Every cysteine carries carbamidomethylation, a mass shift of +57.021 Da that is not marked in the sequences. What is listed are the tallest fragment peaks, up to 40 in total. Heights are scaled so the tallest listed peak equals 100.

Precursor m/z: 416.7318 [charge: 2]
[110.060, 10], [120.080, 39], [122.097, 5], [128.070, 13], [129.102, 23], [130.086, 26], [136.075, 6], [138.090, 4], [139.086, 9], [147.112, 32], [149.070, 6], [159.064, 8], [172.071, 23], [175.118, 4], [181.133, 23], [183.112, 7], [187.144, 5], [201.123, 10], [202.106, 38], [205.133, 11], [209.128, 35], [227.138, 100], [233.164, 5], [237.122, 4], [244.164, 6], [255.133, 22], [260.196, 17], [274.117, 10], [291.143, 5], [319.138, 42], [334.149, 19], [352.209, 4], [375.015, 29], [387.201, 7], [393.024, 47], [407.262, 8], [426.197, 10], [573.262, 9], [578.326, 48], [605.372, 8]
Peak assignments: 120.080 [imm F] | 128.070 [a1] | 129.102 [y1-H2O] | 130.086 [y1-NH3] | 147.112 [y1] | 172.071 [int GN] | 227.138 [a2] | 237.122 [b2-H2O] | 255.133 [b2] | 260.196 [y2] | 319.138 [int GNF] | 407.262 [y3] | 426.197 [b4] | 573.262 [b5] | 578.326 [y5]
Call: (+26)-EVGNFIK - 0.80; alternatively other - 0.20

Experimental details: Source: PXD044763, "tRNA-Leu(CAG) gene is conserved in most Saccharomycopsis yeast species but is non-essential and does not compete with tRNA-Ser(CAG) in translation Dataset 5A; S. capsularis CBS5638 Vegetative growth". The sample was taken from Saccharomycopsis capsularis. Sample details: strain: CBS5638; material: cells; time: 3 days (vegetative growth); medium: YPD agar. The proteins underwent trypsin digestion. Spectra were acquired by HCD fragmentation; the instrument was Q Exactive.